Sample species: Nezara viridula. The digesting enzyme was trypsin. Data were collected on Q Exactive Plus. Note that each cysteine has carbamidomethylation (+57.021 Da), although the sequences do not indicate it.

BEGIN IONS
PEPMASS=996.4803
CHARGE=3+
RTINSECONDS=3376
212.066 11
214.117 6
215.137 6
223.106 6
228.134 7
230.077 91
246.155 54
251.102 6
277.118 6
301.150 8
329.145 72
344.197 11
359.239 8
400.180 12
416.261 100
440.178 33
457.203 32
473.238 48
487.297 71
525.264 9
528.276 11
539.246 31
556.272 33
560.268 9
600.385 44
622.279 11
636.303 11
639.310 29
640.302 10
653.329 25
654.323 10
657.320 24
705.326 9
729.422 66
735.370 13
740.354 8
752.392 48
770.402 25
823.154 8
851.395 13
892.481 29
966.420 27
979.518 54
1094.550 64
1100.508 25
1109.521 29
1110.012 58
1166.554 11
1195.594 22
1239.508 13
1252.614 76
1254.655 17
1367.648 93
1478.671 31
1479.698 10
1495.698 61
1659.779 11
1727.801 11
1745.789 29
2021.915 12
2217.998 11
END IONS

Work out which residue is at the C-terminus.
Arginine (R).

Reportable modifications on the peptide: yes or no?
The answer is no.

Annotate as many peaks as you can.
y2 = 246.155 | y3 = 359.239 | y4 = 416.261 | y5 = 487.297 | y6 = 600.385 | y7 = 729.422 | y8 = 892.481 | y9 = 979.518 | y10 = 1094.550 | y11 = 1195.594 | y12 = 1252.614 | y13 = 1367.648 | y14 = 1495.698 | y16 = 1745.789 | y18 = 2021.915 | y20 2+ = 1109.521 | b2 = 230.077 | b3 = 329.145 | b4 = 400.180 | b5 = 457.203 | b6 = 556.272 | b7 = 657.320 | b8 = 770.402 | y14-NH3 = 1478.671 | y20-H2O 2+ = 1100.508 | b2-H2O = 212.066 | b5-NH3 = 440.178 | b6-NH3 = 539.246 | b7-H2O = 639.310 | b8-H2O = 752.392 | a3 = 301.150 | a6 = 528.276 | int NV = 214.117 | int TL = 215.137 | int SY-CO = 223.106 | int VAG = 228.134 | int SY = 251.102 | int FE = 277.118 | int PVF = 344.197 | int PVFE = 473.238 | int PVFES = 560.268

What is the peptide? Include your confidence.
DNVAGVTLPVFESYQDGTDSYELAGLAR
P(correct): 0.99

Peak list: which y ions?
y2, y3, y4, y5, y6, y7, y8, y9, y10, y11, y12, y13, y14, y16, y18 and y20.

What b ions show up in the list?
b2, b3, b4, b5, b6, b7 and b8.